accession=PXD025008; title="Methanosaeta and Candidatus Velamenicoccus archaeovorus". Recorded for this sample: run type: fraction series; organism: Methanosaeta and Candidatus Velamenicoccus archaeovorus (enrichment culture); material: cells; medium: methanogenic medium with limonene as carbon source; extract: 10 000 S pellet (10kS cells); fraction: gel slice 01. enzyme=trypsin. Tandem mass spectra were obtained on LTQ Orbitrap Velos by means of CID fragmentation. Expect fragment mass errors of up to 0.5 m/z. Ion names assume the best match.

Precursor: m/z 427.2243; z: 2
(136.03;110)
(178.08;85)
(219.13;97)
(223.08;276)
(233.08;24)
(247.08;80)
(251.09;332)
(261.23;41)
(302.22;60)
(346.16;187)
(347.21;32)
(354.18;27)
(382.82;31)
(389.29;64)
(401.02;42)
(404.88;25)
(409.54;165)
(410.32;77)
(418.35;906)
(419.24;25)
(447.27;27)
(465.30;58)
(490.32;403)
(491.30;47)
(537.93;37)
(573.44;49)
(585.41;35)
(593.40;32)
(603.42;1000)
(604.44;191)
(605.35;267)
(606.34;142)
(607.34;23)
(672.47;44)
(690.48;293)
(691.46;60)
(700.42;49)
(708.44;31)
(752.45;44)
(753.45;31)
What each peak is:
261.23,y2 +NK
389.29,y3 +Q
490.32,y4 +T
603.42,y5 +L
302.22,y5++
690.48,y6 +S
251.09,b2 +YS
465.30,b4 +LT
593.40,b5 +Q
585.41,y5-H2O
672.47,y6-H2O
233.08,b2-H2O
346.16,b3-H2O
447.27,b4-H2O
223.08,a2
418.35,precursor-H2O++
491.30,y4 iso1
604.44,y5 iso1
691.46,y6 iso1
Best match: YSLTQNK
Confidence: 0.99
Calculated mass: 852.4341 Da | Precursor mass error: -0.1 ppm | Cleavages seen: 5 of 6 | Residues the ladder does not order: N6-K7